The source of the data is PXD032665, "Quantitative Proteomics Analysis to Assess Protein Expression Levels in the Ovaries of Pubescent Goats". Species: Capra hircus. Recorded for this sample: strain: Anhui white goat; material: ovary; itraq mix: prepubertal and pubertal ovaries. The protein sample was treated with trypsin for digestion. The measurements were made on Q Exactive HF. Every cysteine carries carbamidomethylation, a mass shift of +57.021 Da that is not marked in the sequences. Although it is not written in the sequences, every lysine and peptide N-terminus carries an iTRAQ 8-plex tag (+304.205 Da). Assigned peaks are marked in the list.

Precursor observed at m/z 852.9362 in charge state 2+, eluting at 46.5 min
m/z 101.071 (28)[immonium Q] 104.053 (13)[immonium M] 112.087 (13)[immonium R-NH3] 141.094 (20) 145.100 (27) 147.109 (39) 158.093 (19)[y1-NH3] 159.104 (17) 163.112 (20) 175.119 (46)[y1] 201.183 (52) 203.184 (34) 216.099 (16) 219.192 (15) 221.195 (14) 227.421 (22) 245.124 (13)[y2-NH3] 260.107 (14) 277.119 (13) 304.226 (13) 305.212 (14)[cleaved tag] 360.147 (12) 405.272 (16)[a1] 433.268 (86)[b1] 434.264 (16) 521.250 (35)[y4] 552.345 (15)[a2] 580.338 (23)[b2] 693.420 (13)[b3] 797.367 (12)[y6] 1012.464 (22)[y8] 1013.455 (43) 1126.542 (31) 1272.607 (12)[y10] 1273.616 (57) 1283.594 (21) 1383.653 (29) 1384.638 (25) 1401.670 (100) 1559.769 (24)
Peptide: QFLSQFEMQSR
Assignment confidence: 99%
Modified residues: only the fixed ones
Molecular formula: C68[13C]7H117N20[15N]O22S
Calculated mass: 1703.8608 Da
Precursor error: -1.7 ppm
Cleavages seen: 6 of 10
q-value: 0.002